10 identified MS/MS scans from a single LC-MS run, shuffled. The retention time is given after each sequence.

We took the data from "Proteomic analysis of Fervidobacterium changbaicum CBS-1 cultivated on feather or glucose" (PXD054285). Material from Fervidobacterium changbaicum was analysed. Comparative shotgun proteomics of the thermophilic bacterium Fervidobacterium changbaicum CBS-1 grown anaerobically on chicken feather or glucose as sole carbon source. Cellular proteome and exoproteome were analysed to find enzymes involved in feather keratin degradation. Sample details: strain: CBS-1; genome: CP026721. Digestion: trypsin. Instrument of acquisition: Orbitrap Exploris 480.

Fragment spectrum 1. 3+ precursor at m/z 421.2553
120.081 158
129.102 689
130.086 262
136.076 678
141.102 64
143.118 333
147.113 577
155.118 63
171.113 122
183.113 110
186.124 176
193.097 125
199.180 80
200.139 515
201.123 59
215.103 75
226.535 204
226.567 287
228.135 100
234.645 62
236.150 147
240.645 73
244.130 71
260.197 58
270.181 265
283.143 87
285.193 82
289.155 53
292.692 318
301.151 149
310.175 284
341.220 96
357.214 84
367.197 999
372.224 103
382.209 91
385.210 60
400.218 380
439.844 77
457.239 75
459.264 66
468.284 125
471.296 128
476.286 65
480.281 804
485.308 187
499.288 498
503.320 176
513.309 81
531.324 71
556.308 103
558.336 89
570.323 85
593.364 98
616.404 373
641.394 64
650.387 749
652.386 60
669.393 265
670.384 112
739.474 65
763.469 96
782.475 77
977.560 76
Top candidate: VGKDVIGIIGYK (confidence 0.99)
Peak labels: 147.113 -> y1, 310.175 -> y2, 367.197 -> y3, 480.281 -> y4, 240.645 -> y4^2+, 593.364 -> y5, 650.387 -> y6, 763.469 -> y7, 977.560 -> y9, 285.193 -> b3, 400.218 -> b4, 499.288 -> b5, 669.393 -> b7, 782.475 -> b8, 130.086 -> y1-NH3, 382.209 -> b4-H2O, 468.284 -> b10-NH3^2+, 129.102 -> a2, 372.224 -> a4, 641.394 -> a7, 143.118 -> internal IG-CO, 171.113 -> internal IG, 186.124 -> internal GK, 215.103 -> internal DV, 244.130 -> internal KD, 270.181 -> internal VIG, 301.151 -> internal GKD, 341.220 -> internal GIIG, 385.210 -> internal DVIG, 136.076 -> imm Y
Retention time: 56.8 min

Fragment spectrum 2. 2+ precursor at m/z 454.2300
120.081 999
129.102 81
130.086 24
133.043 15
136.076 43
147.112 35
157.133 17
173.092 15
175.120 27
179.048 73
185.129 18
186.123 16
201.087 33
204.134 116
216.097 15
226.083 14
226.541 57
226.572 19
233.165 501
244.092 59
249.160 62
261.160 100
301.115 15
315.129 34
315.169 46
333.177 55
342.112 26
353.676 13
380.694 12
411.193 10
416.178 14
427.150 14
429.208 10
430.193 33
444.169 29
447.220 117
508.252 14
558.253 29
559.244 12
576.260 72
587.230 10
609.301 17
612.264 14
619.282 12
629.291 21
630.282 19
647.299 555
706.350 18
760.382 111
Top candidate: FLAENEGK (confidence 0.99)
Peak labels: 147.112 -> y1, 204.134 -> y2, 333.177 -> y3, 447.220 -> y4, 576.260 -> y5, 647.299 -> y6, 760.382 -> y7, 380.694 -> y7^2+, 261.160 -> b2, 129.102 -> y1-H2O, 130.086 -> y1-NH3, 186.123 -> y2-H2O, 315.169 -> y3-H2O, 429.208 -> y4-H2O, 430.193 -> y4-NH3, 629.291 -> y6-H2O, 558.253 -> b5-NH3, 233.165 -> a2, 157.133 -> internal LA-CO, 173.092 -> internal AE-CO, 185.129 -> internal LA, 201.087 -> internal AE, 216.097 -> internal EN-CO, 226.083 -> internal EN-H2O, 244.092 -> internal EN, 301.115 -> internal NEG, 315.129 -> internal AEN, 444.169 -> internal AENE, 120.081 -> imm F
Retention time: 22.3 min

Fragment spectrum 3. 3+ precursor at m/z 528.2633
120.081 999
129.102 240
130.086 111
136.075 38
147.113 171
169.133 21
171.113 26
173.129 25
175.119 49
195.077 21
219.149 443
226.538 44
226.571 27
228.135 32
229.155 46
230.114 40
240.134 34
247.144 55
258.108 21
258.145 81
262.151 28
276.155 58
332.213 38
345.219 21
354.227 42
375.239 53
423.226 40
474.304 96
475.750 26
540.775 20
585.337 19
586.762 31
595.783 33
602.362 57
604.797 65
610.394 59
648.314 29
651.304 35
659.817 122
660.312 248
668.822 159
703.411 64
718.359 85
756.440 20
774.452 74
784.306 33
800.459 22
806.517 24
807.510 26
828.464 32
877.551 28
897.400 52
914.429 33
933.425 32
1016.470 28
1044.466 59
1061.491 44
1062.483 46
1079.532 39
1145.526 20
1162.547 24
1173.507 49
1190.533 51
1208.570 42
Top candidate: FVQEEERELFEK (confidence 0.99)
Peak labels: 147.113 -> y1, 276.155 -> y2, 423.226 -> y3, 475.750 -> y7^2+, 1079.532 -> y8, 1208.570 -> y9, 604.797 -> y9^2+, 668.822 -> y10^2+, 718.359 -> y11^2+, 247.144 -> b2, 129.102 -> y1-H2O, 130.086 -> y1-NH3, 258.145 -> y2-H2O, 648.314 -> y5-NH3, 595.783 -> y9-H2O^2+, 659.817 -> y10-H2O^2+, 660.312 -> y10-NH3^2+, 219.149 -> a2, 228.135 -> internal VQ, 230.114 -> internal QE-CO, 258.108 -> internal QE, 120.081 -> imm F
Probably co-isolated: LGLKPTPVATQVISR (3+, m/z 527.32): 171.113 -> b2, 175.119 -> y1, 262.151 -> y2, 474.304 -> y4, 602.362 -> y5, 610.394 -> b6, 703.411 -> y6, 806.517 -> b8, 877.551 -> b9
Retention time: 51.3 min

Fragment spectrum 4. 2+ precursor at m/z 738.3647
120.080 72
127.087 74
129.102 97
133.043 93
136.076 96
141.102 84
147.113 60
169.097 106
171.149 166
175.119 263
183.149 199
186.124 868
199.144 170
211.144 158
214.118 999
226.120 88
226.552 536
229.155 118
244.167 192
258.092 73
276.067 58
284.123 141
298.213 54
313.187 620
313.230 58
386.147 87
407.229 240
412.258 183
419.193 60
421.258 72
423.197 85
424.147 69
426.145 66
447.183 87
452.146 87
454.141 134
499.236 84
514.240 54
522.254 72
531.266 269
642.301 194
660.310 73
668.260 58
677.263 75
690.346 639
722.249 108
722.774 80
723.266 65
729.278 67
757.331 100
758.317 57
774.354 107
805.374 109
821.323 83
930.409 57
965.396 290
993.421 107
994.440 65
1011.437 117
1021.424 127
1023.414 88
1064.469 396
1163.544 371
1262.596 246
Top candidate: NVVVVC[+57.0215]DPADYPK (confidence 0.99)
Peak labels: 147.113 -> y1, 244.167 -> y2, 407.229 -> y3, 522.254 -> y4, 690.346 -> y6, 805.374 -> y7, 965.396 -> y8, 1064.469 -> y9, 1163.544 -> y10, 1262.596 -> y11, 214.118 -> b2, 313.187 -> b3, 412.258 -> b4, 129.102 -> y1-H2O, 186.124 -> a2, 141.102 -> internal PA-CO, 169.097 -> internal PA, 171.149 -> internal VV-CO, 199.144 -> internal VV, 276.067 -> internal C[+57.0215]D, 284.123 -> internal DPA, 298.213 -> internal VVV, 133.043 -> imm C(cam), 136.076 -> imm Y
Retention time: 54.5 min

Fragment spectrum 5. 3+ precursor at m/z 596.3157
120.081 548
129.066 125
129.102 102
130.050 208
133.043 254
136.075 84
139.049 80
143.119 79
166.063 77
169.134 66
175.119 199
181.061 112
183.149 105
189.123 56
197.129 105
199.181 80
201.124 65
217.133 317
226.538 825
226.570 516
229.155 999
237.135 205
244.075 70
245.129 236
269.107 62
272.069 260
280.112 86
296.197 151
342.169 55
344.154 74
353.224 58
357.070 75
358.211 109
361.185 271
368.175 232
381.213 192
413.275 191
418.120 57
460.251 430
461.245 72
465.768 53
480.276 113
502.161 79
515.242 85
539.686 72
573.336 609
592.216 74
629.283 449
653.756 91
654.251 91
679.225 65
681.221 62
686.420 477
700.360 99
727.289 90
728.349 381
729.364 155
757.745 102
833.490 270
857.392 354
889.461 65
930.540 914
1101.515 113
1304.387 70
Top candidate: VHMFNVEPFLIVGER (confidence 0.99)
Peak labels: 175.119 -> y1, 361.185 -> y3, 460.251 -> y4, 573.336 -> y5, 686.420 -> y6, 833.490 -> y7, 930.540 -> y8, 465.768 -> y8^2+, 237.135 -> b2, 368.175 -> b3, 515.242 -> b4, 629.283 -> b5, 728.349 -> b6, 857.392 -> b7, 1101.515 -> b9, 344.154 -> y3-NH3, 700.360 -> a6, 217.133 -> internal PF-CO, 245.129 -> internal PF, 269.107 -> internal HM, 358.211 -> internal PFL, 120.081 -> imm F
Retention time: 89.2 min

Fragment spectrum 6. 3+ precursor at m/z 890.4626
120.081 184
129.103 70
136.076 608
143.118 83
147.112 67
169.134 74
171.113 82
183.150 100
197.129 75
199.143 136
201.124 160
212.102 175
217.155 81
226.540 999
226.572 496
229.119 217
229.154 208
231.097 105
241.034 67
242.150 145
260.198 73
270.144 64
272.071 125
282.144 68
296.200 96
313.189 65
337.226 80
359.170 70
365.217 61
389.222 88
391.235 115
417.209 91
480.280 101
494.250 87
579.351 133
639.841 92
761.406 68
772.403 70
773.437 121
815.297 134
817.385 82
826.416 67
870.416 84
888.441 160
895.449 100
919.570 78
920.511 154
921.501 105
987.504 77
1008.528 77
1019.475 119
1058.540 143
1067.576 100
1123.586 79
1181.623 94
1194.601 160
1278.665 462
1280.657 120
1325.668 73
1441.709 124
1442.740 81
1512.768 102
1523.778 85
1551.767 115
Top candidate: SSLSEEIAAVAVAYPNFFGVIEDLK (confidence 0.98)
Peak labels: 147.112 -> y1, 260.198 -> y2, 773.437 -> y7, 920.511 -> y8, 1067.576 -> y9, 1181.623 -> y10, 1278.665 -> y11, 639.841 -> y11^2+, 1441.709 -> y12, 1512.768 -> y13, 817.385 -> b8, 888.441 -> b9, 987.504 -> b10, 1058.540 -> b11, 129.103 -> y1-H2O, 270.144 -> b3-H2O, 870.416 -> b9-H2O, 242.150 -> internal AAV, 313.189 -> internal AAVA, 359.170 -> internal PNF, 120.081 -> imm F, 136.076 -> imm Y
Retention time: 99.8 min

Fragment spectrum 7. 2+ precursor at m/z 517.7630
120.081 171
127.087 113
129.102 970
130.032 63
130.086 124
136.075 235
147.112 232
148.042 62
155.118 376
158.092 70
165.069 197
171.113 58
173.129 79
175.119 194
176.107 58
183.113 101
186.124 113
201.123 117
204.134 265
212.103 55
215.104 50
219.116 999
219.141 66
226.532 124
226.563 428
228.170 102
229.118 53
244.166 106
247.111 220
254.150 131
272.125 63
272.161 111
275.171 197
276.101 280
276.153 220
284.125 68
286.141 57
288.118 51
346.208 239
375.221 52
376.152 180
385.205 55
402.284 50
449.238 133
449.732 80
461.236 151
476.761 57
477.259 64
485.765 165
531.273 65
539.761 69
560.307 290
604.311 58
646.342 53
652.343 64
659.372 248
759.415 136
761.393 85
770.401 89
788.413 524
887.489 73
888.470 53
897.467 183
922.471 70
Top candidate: M[+15.9949]VEVVDAAGK (confidence 0.99)
Peak labels: 147.112 -> y1, 204.134 -> y2, 275.171 -> y3, 346.208 -> y4, 461.236 -> y5, 560.307 -> y6, 659.372 -> y7, 788.413 -> y8, 887.489 -> y9, 247.111 -> b2, 376.152 -> b3, 129.102 -> y1-H2O, 130.086 -> y1-NH3, 186.124 -> y2-H2O, 770.401 -> y8-H2O, 183.113 -> b2-CH4SO, 219.116 -> a2, 485.765 -> precursor-CH4SO^2+, 286.141 -> internal VDA, 385.205 -> internal VVDA
Retention time: 35.7 min

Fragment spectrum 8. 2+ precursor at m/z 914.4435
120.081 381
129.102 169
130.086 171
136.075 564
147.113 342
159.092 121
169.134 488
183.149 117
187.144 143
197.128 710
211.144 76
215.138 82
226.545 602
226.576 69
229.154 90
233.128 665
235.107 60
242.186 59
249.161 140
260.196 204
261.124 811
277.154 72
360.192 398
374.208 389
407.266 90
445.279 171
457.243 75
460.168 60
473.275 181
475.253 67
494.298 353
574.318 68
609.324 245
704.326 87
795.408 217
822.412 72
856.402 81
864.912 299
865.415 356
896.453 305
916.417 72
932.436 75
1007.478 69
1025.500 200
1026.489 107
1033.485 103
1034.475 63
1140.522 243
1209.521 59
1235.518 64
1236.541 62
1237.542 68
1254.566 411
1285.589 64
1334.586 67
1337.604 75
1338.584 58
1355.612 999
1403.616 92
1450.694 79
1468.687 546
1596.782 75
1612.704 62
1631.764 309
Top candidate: VPYLTNDETWDSFLK (confidence 0.99)
Peak labels: 147.113 -> y1, 260.196 -> y2, 407.266 -> y3, 494.298 -> y4, 609.324 -> y5, 795.408 -> y6, 896.453 -> y7, 1025.500 -> y8, 1140.522 -> y9, 1254.566 -> y10, 1355.612 -> y11, 1468.687 -> y12, 1631.764 -> y13, 864.912 -> y14^2+, 197.128 -> b2, 360.192 -> b3, 473.275 -> b4, 574.318 -> b5, 932.436 -> b8, 1033.485 -> b9, 1334.586 -> b11, 129.102 -> y1-H2O, 130.086 -> y1-NH3, 242.186 -> y2-H2O, 1007.478 -> y8-H2O, 1236.541 -> y10-H2O, 1237.542 -> y10-NH3, 1337.604 -> y11-H2O, 1338.584 -> y11-NH3, 1450.694 -> y12-H2O, 856.402 -> y14-NH3^2+, 1403.616 -> b12-H2O, 169.134 -> a2, 445.279 -> a4, 187.144 -> internal LT-CO, 215.138 -> internal LT, 233.128 -> internal PY-CO, 235.107 -> internal SF, 249.161 -> internal YL-CO, 261.124 -> internal PY, 277.154 -> internal YL, 374.208 -> internal PYL, 460.168 -> internal TNDE, 475.253 -> internal PYLT, 704.326 -> internal PYLTND, 120.081 -> imm F, 136.075 -> imm Y, 159.092 -> imm W, 865.415 -> y14^2+ M+1
Retention time: 95.4 min

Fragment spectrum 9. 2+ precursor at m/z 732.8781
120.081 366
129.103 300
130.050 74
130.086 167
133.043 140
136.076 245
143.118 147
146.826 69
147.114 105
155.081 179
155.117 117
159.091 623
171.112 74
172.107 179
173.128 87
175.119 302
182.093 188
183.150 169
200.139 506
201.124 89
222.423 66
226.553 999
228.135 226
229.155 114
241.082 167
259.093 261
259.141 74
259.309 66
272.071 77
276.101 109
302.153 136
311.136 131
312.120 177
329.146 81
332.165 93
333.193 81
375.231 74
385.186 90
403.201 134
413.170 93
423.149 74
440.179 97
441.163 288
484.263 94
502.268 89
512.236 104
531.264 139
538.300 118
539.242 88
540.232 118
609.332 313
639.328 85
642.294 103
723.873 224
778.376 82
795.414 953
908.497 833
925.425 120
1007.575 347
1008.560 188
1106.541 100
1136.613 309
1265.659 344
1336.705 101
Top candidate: QAEEVIWAYVTR (confidence 0.99)
Peak labels: 175.119 -> y1, 375.231 -> y3, 538.300 -> y4, 609.332 -> y5, 795.414 -> y6, 908.497 -> y7, 1007.575 -> y8, 1136.613 -> y9, 1265.659 -> y10, 1336.705 -> y11, 329.146 -> b3, 259.141 -> y2-NH3, 778.376 -> y6-NH3, 182.093 -> b2-H2O, 311.136 -> b3-H2O, 312.120 -> b3-NH3, 440.179 -> b4-H2O, 441.163 -> b4-NH3, 539.242 -> b5-H2O, 540.232 -> b5-NH3, 172.107 -> a2, 723.873 -> precursor-H2O^2+, 173.128 -> internal VT-CO, 201.124 -> internal VT, 241.082 -> internal EE-H2O, 259.093 -> internal EE, 136.076 -> imm Y, 159.091 -> imm W
Retention time: 83.9 min

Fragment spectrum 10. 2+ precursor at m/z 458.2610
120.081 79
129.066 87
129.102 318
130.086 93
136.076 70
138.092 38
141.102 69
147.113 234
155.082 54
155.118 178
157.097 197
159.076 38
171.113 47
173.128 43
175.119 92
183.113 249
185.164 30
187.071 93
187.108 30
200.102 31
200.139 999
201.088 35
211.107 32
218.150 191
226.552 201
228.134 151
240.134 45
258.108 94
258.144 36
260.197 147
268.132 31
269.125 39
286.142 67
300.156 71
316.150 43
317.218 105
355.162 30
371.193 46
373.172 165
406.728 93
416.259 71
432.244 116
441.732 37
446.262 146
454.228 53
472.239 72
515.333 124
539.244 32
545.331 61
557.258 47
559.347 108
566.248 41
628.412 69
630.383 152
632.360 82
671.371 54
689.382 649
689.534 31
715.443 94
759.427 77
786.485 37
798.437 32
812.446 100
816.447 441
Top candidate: VGEALGEIK (confidence 0.99)
Peak labels: 147.113 -> y1, 260.197 -> y2, 446.262 -> y4, 559.347 -> y5, 630.383 -> y6, 759.427 -> y7, 816.447 -> y8, 157.097 -> b2, 286.142 -> b3, 130.086 -> y1-NH3, 798.437 -> y8-H2O, 268.132 -> b3-H2O, 129.102 -> a2, 258.144 -> a3, 258.108 -> internal GEA, 300.156 -> internal LGE, 371.193 -> internal GEAL
Retention time: 38.6 min